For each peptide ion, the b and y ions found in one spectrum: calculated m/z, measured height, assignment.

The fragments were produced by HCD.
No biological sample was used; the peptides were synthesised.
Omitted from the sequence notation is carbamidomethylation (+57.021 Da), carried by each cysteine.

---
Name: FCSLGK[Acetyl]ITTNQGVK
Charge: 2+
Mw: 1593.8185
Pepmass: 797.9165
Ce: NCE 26
ms2:
  - mz: 147.1128
    intensity: 0.070
    annotation: "y(1)"
  - mz: 246.1812
    intensity: 0.030
    annotation: "y(2)"
  - mz: 303.2027
    intensity: 0.120
    annotation: "y(3)"
  - mz: 308.1064
    intensity: 0.460
    annotation: "b(2)"
  - mz: 395.1384
    intensity: 0.310
    annotation: "b(3)"
  - mz: 431.2613
    intensity: 0.070
    annotation: "y(4)"
  - mz: 508.2224
    intensity: 0.060
    annotation: "b(4)"
  - mz: 515.7982
    intensity: 0.020
    annotation: "y(9) 2+"
  - mz: 544.3090
    intensity: 0.020
    annotation: "y(10) 2+"
  - mz: 545.3042
    intensity: 0.120
    annotation: "y(5)"
  - mz: 565.2439
    intensity: 0.040
    annotation: "b(5)"
  - mz: 600.8510
    intensity: 0.030
    annotation: "y(11) 2+"
  - mz: 644.3670
    intensity: 0.070
    annotation: "y(12) 2+"
  - mz: 646.3519
    intensity: 0.220
    annotation: "y(6)"
  - mz: 675.3295
    intensity: 0.010
    annotation: "b(12) 2+"
  - mz: 724.3823
    intensity: 0.090
    annotation: "y(13) 2+"
  - mz: 735.3494
    intensity: 0.160
    annotation: "b(6)"
  - mz: 747.3995
    intensity: 0.860
    annotation: "y(7)"
  - mz: 848.4335
    intensity: 0.100
    annotation: "b(7)"
  - mz: 860.4836
    intensity: 0.800
    annotation: "y(8)"
  - mz: 949.4811
    intensity: 0.030
    annotation: "b(8)"
  - mz: 1030.5891
    intensity: 0.230
    annotation: "y(9)"
  - mz: 1050.5288
    intensity: 0.010
    annotation: "b(9)"
  - mz: 1087.6106
    intensity: 1.000
    annotation: "y(10)"
  - mz: 1200.6947
    intensity: 0.240
    annotation: "y(11)"
  - mz: 1287.7267
    intensity: 0.630
    annotation: "y(12)"
  - mz: 1292.6304
    intensity: 0.020
    annotation: "b(11)"
  - mz: 1447.7573
    intensity: 0.010
    annotation: "y(13)"
  - mz: 1448.7202
    intensity: 0.020
    annotation: "b(13)"

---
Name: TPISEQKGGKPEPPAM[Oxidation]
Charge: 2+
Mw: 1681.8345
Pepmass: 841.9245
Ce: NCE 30
ms2:
  - mz: 166.0532
    intensity: 0.020
    annotation: "y(1)"
  - mz: 199.1077
    intensity: 0.040
    annotation: "b(2)"
  - mz: 312.1918
    intensity: 0.060
    annotation: "b(3)"
  - mz: 334.1431
    intensity: 0.080
    annotation: "y(3)"
  - mz: 399.2238
    intensity: 0.040
    annotation: "b(4)"
  - mz: 431.1959
    intensity: 0.620
    annotation: "y(4)"
  - mz: 528.2664
    intensity: 0.040
    annotation: "b(5)"
  - mz: 656.3250
    intensity: 0.080
    annotation: "b(6)"
  - mz: 657.2913
    intensity: 0.070
    annotation: "y(6)"
  - mz: 675.3566
    intensity: 0.020
    annotation: "b(13) 2+"
  - mz: 686.3323
    intensity: 0.060
    annotation: "y(13) 2+"
  - mz: 723.8830
    intensity: 0.020
    annotation: "b(14) 2+"
  - mz: 742.8743
    intensity: 0.030
    annotation: "y(14) 2+"
  - mz: 759.4016
    intensity: 0.110
    annotation: "b(15) 2+"
  - mz: 784.4199
    intensity: 0.060
    annotation: "b(7)"
  - mz: 785.3862
    intensity: 0.030
    annotation: "y(7)"
  - mz: 791.4007
    intensity: 0.050
    annotation: "y(15) 2+"
  - mz: 841.4414
    intensity: 0.160
    annotation: "b(8)"
  - mz: 842.4077
    intensity: 1.000
    annotation: "y(8)"
  - mz: 899.4291
    intensity: 0.110
    annotation: "y(9)"
  - mz: 1026.5579
    intensity: 0.080
    annotation: "b(10)"
  - mz: 1027.5240
    intensity: 0.070
    annotation: "y(10)"
  - mz: 1155.5826
    intensity: 0.030
    annotation: "y(11)"
  - mz: 1252.6532
    intensity: 0.220
    annotation: "b(12)"
  - mz: 1371.6573
    intensity: 0.040
    annotation: "y(13)"

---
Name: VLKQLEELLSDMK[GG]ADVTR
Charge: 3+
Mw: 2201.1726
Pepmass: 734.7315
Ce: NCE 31
ms2:
  - mz: 175.1190
    intensity: 0.120
    annotation: "y(1)"
  - mz: 213.1598
    intensity: 0.180
    annotation: "b(2)"
  - mz: 276.1666
    intensity: 0.170
    annotation: "y(2)"
  - mz: 341.2547
    intensity: 0.060
    annotation: "b(3)"
  - mz: 356.2236
    intensity: 0.080
    annotation: "b(6) 2+"
  - mz: 375.2350
    intensity: 0.250
    annotation: "y(3)"
  - mz: 402.2221
    intensity: 0.190
    annotation: "y(6) 2+"
  - mz: 420.7449
    intensity: 0.090
    annotation: "b(7) 2+"
  - mz: 467.7424
    intensity: 0.490
    annotation: "y(7) 2+"
  - mz: 469.3133
    intensity: 0.210
    annotation: "b(4)"
  - mz: 477.2870
    intensity: 0.160
    annotation: "b(8) 2+"
  - mz: 490.2620
    intensity: 0.370
    annotation: "y(4)"
  - mz: 525.2559
    intensity: 0.140
    annotation: "y(8) 2+"
  - mz: 533.8290
    intensity: 0.090
    annotation: "b(9) 2+"
  - mz: 561.2991
    intensity: 1.000
    annotation: "y(5)"
  - mz: 568.7719
    intensity: 0.460
    annotation: "y(9) 2+"
  - mz: 582.3973
    intensity: 0.070
    annotation: "b(5)"
  - mz: 625.3139
    intensity: 0.220
    annotation: "y(10) 2+"
  - mz: 634.8585
    intensity: 0.090
    annotation: "b(11) 2+"
  - mz: 681.8559
    intensity: 0.130
    annotation: "y(11) 2+"
  - mz: 746.3772
    intensity: 0.090
    annotation: "y(12) 2+"
  - mz: 803.4370
    intensity: 0.590
    annotation: "y(6)"
  - mz: 810.8985
    intensity: 0.170
    annotation: "y(13) 2+"
  - mz: 840.4825
    intensity: 0.360
    annotation: "b(7)"
  - mz: 867.4406
    intensity: 0.190
    annotation: "y(14) 2+"
  - mz: 914.4797
    intensity: 0.080
    annotation: "b(15) 2+"
  - mz: 931.4698
    intensity: 0.230
    annotation: "y(15) 2+"
  - mz: 934.4775
    intensity: 0.340
    annotation: "y(7)"
  - mz: 953.5666
    intensity: 0.550
    annotation: "b(8)"
  - mz: 995.5173
    intensity: 0.690
    annotation: "y(16) 2+"
  - mz: 1049.5044
    intensity: 0.440
    annotation: "y(8)"
  - mz: 1052.0593
    intensity: 0.070
    annotation: "y(17) 2+"
  - mz: 1066.6506
    intensity: 0.200
    annotation: "b(9)"
  - mz: 1136.5365
    intensity: 0.920
    annotation: "y(9)"
  - mz: 1153.6827
    intensity: 0.080
    annotation: "b(10)"
  - mz: 1249.6205
    intensity: 0.310
    annotation: "y(10)"
  - mz: 1268.7096
    intensity: 0.150
    annotation: "b(11)"

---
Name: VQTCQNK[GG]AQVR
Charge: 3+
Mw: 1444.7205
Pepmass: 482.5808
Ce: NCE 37
ms2:
  - mz: 175.1190
    intensity: 0.370
    annotation: "y(1)"
  - mz: 228.1343
    intensity: 0.290
    annotation: "b(2)"
  - mz: 274.1874
    intensity: 0.260
    annotation: "y(2)"
  - mz: 402.2459
    intensity: 0.470
    annotation: "y(3)"
  - mz: 473.2831
    intensity: 1.000
    annotation: "y(4)"
  - mz: 715.4210
    intensity: 0.290
    annotation: "y(5)"
  - mz: 829.4639
    intensity: 0.450
    annotation: "y(6)"
  - mz: 957.5225
    intensity: 0.260
    annotation: "y(7)"
  - mz: 1117.5531
    intensity: 0.120
    annotation: "y(8)"

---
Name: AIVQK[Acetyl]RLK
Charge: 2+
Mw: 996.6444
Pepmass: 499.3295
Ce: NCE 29
ms2:
  - mz: 147.1128
    intensity: 0.120
    annotation: "y(1)"
  - mz: 185.1284
    intensity: 0.530
    annotation: "b(2)"
  - mz: 260.1969
    intensity: 0.040
    annotation: "y(2)"
  - mz: 284.1969
    intensity: 0.080
    annotation: "b(3)"
  - mz: 357.7347
    intensity: 0.130
    annotation: "y(5) 2+"
  - mz: 369.7347
    intensity: 0.030
    annotation: "b(6) 2+"
  - mz: 407.2689
    intensity: 1.000
    annotation: "y(6) 2+"
  - mz: 416.2980
    intensity: 0.080
    annotation: "y(3)"
  - mz: 463.8109
    intensity: 0.210
    annotation: "y(7) 2+"
  - mz: 586.4035
    intensity: 0.250
    annotation: "y(4)"
  - mz: 714.4621
    intensity: 0.600
    annotation: "y(5)"
  - mz: 738.4621
    intensity: 0.070
    annotation: "b(6)"
  - mz: 813.5305
    intensity: 0.960
    annotation: "y(6)"
  - mz: 851.5461
    intensity: 0.080
    annotation: "b(7)"